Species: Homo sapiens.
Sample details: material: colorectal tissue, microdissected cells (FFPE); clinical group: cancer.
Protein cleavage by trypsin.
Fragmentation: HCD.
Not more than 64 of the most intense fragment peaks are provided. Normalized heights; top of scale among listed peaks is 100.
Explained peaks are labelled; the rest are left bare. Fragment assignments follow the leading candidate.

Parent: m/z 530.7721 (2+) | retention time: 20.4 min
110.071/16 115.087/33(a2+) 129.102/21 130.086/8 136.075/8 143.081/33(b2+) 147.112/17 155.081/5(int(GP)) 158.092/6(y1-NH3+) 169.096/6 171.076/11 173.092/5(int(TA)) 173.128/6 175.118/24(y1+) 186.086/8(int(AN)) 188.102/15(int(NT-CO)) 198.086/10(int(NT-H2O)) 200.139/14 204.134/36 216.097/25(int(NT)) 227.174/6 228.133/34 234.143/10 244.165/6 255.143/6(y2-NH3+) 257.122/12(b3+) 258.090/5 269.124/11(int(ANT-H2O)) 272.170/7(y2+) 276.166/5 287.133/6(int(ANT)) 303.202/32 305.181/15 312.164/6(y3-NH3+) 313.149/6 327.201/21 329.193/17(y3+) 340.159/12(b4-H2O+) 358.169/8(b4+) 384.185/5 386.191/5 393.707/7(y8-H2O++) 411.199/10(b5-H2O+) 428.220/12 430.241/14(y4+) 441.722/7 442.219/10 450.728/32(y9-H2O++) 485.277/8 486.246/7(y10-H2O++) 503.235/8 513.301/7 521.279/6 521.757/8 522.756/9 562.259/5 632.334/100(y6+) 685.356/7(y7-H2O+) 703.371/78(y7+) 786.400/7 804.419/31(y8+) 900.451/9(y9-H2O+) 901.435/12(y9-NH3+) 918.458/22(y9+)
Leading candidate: AANTATTTGPR (confident, 99%)
PTMs: none; Formula: C42H73N15O17; Monoisotopic mass: 1059.5309 Da; Matched intensity: 60%; Bonds covered: 8 of 10; From protein: Centrosomal protein of 170 kDa protein B (CEP170B, Q9Y4F5); Organism: Homo sapiens